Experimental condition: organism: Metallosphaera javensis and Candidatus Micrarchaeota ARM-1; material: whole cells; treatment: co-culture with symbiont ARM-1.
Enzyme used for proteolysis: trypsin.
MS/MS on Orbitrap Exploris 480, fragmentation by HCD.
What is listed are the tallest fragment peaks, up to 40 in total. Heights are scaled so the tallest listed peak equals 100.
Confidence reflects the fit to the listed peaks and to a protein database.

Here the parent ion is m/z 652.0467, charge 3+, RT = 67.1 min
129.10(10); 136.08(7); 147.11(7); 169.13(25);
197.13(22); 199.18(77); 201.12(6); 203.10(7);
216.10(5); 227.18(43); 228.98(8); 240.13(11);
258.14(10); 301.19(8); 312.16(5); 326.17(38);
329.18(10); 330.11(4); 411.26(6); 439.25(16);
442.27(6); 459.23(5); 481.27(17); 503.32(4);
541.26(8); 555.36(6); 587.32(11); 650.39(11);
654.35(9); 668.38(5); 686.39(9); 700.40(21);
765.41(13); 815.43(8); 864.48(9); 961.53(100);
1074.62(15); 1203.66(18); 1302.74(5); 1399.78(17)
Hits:
1) LLLSGAPVEIPVDFKVEK | almost certain
Elemental formula: C92H152N20O26
Calculated mass: 1953.1187 Da
Precursor error: -0.2 ppm
Backbone bonds with an ion: 11 of 17
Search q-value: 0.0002
Precursor neutral mass: 1953.118 Da
Stretches of unproven order: L3-A6, K15-E17
Fragment matches:
129.10(10) [y1-H2O+]; 136.08(7) [none]; 147.11(7) [y1+]; 169.13(25) [internal PV-CO];
197.13(22) [internal PV]; 199.18(77) [a2+]; 201.12(6) [internal LS]; 203.10(7) [none];
216.10(5) [internal SGA]; 227.18(43) [b2+]; 228.98(8) [none]; 240.13(11) [none];
258.14(10) [y2-H2O+]; 301.19(8) [none]; 312.16(5) [internal PVD]; 326.17(38) [internal PVE];
329.18(10) [internal LSGA]; 330.11(4) [none]; 411.26(6) [none]; 439.25(16) [internal PVEI];
442.27(6) [none]; 459.23(5) [internal PVDF]; 481.27(17) [y8++]; 503.32(4) [y4+];
541.26(8) [none]; 555.36(6) [none]; 587.32(11) [internal PVDFK]; 650.39(11) [y5+];
654.35(9) [none]; 668.38(5) [none]; 686.39(9) [internal PVDFKV]; 700.40(21) [y12++];
765.41(13) [y6+]; 815.43(8) [none]; 864.48(9) [y7+]; 961.53(100) [y8+];
1074.62(15) [y9+]; 1203.66(18) [y10+]; 1302.74(5) [y11+]; 1399.78(17) [y12+]